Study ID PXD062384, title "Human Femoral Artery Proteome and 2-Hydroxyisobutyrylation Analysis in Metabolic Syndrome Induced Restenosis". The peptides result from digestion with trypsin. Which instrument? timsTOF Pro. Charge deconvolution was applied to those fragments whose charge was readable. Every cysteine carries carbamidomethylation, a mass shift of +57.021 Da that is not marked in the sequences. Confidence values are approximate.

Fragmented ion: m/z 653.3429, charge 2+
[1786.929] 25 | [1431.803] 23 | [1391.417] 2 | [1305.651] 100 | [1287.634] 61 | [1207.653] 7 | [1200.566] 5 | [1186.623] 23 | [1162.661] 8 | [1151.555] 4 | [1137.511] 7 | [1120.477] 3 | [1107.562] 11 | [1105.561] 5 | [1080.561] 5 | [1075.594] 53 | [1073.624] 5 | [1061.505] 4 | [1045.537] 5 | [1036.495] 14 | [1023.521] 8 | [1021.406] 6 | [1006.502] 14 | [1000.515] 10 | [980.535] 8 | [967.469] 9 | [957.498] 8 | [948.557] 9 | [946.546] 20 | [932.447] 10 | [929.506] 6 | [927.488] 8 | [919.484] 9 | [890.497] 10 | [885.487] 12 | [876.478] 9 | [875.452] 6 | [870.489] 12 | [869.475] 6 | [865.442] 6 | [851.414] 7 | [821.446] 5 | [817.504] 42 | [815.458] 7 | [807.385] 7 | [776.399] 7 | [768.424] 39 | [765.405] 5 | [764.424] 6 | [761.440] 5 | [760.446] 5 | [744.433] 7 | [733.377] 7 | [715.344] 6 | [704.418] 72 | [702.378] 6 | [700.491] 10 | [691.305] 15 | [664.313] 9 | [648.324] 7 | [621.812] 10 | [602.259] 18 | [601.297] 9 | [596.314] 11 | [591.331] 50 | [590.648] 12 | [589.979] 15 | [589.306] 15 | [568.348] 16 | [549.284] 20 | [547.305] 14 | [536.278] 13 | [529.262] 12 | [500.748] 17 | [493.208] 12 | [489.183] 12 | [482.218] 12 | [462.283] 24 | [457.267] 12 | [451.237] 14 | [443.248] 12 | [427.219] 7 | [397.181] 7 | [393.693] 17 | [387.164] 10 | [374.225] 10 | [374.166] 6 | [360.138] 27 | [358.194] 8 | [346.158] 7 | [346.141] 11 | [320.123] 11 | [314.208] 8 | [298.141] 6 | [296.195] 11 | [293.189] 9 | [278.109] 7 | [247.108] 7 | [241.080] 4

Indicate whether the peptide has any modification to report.
Negative.

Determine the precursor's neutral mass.
1304.671 Da, found by subtracting 1.00728 from the m/z and multiplying the difference by 2.

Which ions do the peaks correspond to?
y5 at 591.33 | y6 +L at 704.42 | y7 +L at 817.50 | y8 +E at 946.55 | y9 +E at 1075.59 | b3 +TEE at 360.14 | b4 +E at 489.18 | b5 +L at 602.26 | b6 +L at 715.34 | y8-NH3 at 929.51 | y10-H2O at 1186.62 | internal LLET at 457.27

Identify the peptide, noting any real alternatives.
1. TEEELLETTLK | 99%

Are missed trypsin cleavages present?
Count: 0.

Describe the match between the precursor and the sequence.
Calculated m/z 653.3428 implies an error of +0.1 ppm.

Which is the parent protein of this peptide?
Liver carboxylesterase 1 (CES1, P23141), residues 290 to 300.